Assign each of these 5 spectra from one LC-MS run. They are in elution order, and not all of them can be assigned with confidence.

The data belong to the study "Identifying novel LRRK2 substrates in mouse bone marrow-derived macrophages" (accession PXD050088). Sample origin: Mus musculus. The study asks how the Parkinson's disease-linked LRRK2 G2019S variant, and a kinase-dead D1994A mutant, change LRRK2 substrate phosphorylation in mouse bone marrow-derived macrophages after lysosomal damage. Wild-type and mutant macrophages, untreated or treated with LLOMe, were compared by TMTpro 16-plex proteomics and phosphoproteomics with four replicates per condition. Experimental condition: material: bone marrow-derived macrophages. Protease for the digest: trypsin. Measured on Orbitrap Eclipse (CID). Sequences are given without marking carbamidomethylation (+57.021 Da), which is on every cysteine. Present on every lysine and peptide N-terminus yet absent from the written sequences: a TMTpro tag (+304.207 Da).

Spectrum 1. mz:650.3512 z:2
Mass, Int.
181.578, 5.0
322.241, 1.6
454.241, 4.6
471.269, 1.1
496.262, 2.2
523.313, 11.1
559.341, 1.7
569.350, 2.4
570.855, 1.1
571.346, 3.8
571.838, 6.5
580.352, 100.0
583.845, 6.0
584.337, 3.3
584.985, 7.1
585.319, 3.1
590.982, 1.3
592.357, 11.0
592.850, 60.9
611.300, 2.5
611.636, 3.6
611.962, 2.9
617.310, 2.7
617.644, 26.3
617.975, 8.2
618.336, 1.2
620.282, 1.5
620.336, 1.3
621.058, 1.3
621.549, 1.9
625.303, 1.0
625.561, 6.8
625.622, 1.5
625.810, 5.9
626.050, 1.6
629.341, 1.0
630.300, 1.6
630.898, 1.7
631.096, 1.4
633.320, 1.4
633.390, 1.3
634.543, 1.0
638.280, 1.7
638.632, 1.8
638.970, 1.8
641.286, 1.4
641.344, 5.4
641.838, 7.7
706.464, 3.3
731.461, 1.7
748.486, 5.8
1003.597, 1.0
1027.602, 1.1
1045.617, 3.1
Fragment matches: no assignments
Peptide: no confident match

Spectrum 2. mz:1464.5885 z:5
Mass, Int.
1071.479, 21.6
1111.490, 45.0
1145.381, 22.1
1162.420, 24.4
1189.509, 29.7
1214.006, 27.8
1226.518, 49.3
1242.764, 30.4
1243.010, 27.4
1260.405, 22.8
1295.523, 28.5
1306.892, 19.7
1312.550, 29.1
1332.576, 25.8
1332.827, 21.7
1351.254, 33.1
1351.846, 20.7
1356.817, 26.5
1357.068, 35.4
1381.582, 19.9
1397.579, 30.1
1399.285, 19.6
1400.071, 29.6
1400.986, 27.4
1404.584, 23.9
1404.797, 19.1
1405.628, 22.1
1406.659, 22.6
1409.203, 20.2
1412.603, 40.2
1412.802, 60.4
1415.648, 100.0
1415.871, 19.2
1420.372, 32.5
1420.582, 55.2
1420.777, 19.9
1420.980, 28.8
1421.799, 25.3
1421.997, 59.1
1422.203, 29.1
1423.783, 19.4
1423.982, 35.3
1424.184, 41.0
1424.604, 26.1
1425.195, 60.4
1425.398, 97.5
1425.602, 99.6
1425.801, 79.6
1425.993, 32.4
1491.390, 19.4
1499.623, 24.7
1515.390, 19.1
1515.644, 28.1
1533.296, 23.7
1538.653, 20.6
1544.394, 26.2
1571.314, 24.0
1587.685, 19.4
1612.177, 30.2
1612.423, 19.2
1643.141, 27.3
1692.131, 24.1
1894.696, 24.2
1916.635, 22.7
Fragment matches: no assignments
Peptide: no peptide assigned

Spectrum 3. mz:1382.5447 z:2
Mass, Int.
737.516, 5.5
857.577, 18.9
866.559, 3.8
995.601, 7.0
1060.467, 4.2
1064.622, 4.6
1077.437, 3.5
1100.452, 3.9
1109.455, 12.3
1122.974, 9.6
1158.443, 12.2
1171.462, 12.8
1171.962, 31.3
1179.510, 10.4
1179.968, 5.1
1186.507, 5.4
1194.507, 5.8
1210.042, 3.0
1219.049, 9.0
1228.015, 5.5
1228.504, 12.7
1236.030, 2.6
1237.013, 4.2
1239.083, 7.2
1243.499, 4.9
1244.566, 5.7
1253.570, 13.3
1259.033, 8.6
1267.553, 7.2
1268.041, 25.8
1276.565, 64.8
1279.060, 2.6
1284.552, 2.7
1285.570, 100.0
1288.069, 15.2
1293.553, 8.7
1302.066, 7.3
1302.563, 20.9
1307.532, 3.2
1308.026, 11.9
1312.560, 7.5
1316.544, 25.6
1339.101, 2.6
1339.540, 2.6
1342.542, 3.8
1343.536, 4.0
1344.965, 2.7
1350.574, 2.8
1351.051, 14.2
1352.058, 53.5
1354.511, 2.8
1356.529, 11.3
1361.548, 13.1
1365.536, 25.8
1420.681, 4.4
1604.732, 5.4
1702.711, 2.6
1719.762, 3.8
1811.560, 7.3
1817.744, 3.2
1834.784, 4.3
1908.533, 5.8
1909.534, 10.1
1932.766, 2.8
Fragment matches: no assignments
Peptide: unknown

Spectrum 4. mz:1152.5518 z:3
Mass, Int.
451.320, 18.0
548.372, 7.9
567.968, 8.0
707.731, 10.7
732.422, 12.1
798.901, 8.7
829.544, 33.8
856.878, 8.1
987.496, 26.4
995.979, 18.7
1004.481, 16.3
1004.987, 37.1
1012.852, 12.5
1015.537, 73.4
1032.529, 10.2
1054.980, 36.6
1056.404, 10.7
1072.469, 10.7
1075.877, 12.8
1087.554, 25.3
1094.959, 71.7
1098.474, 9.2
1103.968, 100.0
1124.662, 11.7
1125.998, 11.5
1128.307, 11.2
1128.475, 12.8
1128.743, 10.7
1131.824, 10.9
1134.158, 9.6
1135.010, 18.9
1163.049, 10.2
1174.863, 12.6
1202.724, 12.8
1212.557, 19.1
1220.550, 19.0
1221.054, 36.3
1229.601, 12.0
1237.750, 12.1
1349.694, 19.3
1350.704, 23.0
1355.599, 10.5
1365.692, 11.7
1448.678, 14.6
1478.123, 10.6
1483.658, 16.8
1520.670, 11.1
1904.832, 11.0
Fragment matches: no assignments
Peptide: unassigned

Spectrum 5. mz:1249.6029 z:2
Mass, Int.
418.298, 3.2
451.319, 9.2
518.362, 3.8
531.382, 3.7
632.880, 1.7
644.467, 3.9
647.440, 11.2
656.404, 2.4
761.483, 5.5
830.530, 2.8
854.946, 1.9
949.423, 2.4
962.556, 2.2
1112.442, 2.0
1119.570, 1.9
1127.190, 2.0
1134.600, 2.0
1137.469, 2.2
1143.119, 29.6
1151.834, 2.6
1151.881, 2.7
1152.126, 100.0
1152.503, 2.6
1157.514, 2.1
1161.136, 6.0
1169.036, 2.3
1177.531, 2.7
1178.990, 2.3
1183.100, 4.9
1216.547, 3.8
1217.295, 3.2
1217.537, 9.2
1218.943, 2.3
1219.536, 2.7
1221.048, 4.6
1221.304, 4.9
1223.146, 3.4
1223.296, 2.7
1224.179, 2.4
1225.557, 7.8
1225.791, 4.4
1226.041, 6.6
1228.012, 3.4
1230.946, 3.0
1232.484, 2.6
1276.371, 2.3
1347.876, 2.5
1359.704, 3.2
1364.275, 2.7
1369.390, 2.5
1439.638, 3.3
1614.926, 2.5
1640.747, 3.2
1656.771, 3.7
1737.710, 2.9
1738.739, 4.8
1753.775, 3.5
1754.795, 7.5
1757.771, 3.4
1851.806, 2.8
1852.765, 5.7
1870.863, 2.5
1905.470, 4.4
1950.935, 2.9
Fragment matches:
- y_1, 451.32
- y_3, 647.44
- y_4, 761.48
- b_1, 418.30
- b_2, 531.38
- b_3, 644.47
- b_5, 830.53
- b_12, 1737.71
- b_13-98, 1753.78
Peptide: LLLGES[+79.9663]EDS[+79.9663]EAENPVK 80%